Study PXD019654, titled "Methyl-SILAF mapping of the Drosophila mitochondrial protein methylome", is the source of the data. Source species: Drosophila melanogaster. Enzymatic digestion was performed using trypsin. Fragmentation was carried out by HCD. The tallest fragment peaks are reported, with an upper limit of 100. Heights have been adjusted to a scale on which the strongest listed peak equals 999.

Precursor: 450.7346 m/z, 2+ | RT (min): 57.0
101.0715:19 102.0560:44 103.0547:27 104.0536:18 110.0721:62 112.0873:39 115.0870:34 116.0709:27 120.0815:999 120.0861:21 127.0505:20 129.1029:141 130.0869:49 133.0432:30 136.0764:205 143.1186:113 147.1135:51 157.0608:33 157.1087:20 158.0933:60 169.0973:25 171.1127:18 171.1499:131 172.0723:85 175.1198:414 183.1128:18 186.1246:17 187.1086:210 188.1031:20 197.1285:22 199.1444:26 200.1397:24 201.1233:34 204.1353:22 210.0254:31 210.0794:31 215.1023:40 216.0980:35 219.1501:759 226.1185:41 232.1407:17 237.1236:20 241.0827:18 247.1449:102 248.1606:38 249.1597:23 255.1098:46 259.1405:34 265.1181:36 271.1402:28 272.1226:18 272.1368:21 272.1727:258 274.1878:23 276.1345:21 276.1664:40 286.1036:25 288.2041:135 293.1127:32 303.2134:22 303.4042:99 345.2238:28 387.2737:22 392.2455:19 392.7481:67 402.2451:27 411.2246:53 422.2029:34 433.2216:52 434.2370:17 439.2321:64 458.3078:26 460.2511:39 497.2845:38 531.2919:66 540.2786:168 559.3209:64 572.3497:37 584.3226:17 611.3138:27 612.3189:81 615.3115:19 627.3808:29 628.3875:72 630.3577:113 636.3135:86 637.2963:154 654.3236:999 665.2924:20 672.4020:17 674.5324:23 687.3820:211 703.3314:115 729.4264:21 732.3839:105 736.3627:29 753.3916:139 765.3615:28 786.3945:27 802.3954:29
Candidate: FVNTYTR - very strong, 99%
Modifications: none
Molecular formula: C41H61N11O12
Precursor mass error: +5.0 ppm
Share of listed intensity explained: 54%
Backbone bonds with an ion: 6 of 6
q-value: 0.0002
Protein: RE66761p (Tom70, Q8MT29)
Position in protein: 232-238
Neutral mass: 899.455 Da
Cleavage: one end was not made by the enzyme
Matched peaks: imm. R-NH3 112.0873, imm. F 120.0815, imm. Y 136.0764, y1-H2O 157.1087, y1-NH3 158.0933, y1 175.1198, int. NT-CO 188.1031, int. NT 216.0980, a2 219.1501, int. TY-CO 237.1236, b2 247.1449, y2-NH3 259.1405, int. TY 265.1181, y2 276.1664, y3-NH3 422.2029, y3 439.2321, y4 540.2786, y5-H2O 636.3135, y5-NH3 637.2963, y5 654.3236, y6-NH3 736.3627, y6 753.3916